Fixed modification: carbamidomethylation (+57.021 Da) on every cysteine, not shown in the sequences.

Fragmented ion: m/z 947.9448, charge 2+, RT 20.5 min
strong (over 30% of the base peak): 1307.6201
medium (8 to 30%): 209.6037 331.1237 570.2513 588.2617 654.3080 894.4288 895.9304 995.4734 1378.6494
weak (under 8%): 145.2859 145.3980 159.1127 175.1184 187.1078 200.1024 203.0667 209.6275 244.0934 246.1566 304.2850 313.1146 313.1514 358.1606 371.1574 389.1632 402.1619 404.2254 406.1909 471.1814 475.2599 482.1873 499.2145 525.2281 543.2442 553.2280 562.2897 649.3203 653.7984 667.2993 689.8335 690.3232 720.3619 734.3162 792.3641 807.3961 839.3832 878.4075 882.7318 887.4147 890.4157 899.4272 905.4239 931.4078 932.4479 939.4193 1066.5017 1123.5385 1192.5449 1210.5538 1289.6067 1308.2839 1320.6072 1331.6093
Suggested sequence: SVSDQAPSGATSSASSASAAR
Probability correct: 0.99
Also possible: none
Mods: none
From protein: Uncharacterized protein (TGGT1_267660, S7UHV7)
Location: 808-828
Taxon: Toxoplasma gondii
Precursor neutral mass: 1893.875 Da
Order taken from the database: S1-V2, S3-D4, S18-A19
Annotated peaks: 159.1127: a2 | 175.1184: y1 | 187.1078: b2 | 200.1024: internal QA | 203.0667: internal SD | 244.0934: internal DQ | 246.1566: y2 | 313.1146: internal SDQ-H2O | 313.1514: internal APSG | 331.1237: internal SDQ | 371.1574: b4-H2O | 389.1632: b4 | 402.1619: internal SDQA | 404.2254: y4 | 475.2599: y5 | 499.2145: b5-H2O | 562.2897: y6 | 570.2513: b6-H2O | 588.2617: b6 | 649.3203: y7 | 654.3080: y15++ | 667.2993: b7-H2O | 689.8335: y16++ | 720.3619: y8 | 807.3961: y9 | 894.4288: y10 | 939.4193: precursor-NH3++ | 995.4734: y11 | 1066.5017: y12 | 1123.5385: y13 | 1192.5449: y14-H2O | 1210.5538: y14 | 1289.6067: y15-H2O | 1307.6201: y15 | 1378.6494: y16

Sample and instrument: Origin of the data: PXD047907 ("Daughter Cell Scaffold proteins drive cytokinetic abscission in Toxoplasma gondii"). Sample source (organism): Toxoplasma gondii GT1. The study characterises Daughter Cell Scaffold proteins (DCS1, DCS2, PP2A-B2/DCS3) needed for cytokinetic abscission in Toxoplasma gondii tachyzoites. HA-tagged auxin-degradable strains and the parental Tir1 strain were used in anti-HA co-immunoprecipitations, with input and bound fractions analysed by mass spectrometry to find interacting partners. Digestion protease: trypsin. The data come from Q Exactive.